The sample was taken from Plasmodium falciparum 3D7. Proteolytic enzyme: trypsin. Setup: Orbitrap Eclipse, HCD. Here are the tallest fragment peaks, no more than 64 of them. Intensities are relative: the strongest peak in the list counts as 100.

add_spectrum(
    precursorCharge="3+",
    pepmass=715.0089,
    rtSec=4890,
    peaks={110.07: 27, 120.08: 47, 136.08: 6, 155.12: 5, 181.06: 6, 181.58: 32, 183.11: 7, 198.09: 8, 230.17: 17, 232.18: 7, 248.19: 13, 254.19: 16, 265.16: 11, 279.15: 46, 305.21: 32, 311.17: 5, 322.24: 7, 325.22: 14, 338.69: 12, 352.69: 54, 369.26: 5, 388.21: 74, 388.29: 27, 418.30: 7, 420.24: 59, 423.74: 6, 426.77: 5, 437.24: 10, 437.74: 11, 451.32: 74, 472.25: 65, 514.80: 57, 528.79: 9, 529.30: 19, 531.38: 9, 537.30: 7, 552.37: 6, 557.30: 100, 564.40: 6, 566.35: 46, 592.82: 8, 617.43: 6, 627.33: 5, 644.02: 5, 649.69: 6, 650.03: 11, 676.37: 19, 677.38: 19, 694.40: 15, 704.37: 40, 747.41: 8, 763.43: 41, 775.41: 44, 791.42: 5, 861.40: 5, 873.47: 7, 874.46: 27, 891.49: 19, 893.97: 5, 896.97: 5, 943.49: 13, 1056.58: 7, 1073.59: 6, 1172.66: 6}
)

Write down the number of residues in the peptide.
A total of 12 residues.

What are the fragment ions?
451.32 [y1 +K(tmtpro)], 566.35 [y2 +D], 694.40 [y3 +Q], 861.40 [y4 +S(ph)], 420.24 [b1 +(tmtpro)-D], 557.30 [b2 +H], 279.15 [b2++], 704.37 [b3 +F], 352.69 [b3++], 775.41 [b4 +A], 388.21 [b4++], 437.74 [b5++ +V], 677.38 [y3-NH3], 763.43 [y4-H3PO4], 891.49 [y5-H3PO4], 943.49 [b6-H3PO4], 472.25 [b6-H3PO4++], 1056.58 [b7-H3PO4], 528.79 [b7-H3PO4++], 592.82 [b8-H3PO4++], 529.30 [a2], 676.37 [a3], 747.41 [a4], 110.07 [H immonium], 120.08 [F immonium], 305.21 [intact tag]

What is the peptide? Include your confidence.
(tmtpro)-DHFAVS(ph)LQS(ph)QDK(tmtpro) (99%)

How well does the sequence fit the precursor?
The calculated value is m/z 715.0088, and the resulting error is +0.2 ppm.

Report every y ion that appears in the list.
y1, y2, y3 and y4.

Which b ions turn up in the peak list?
b1, b2, b3, b4 and b5.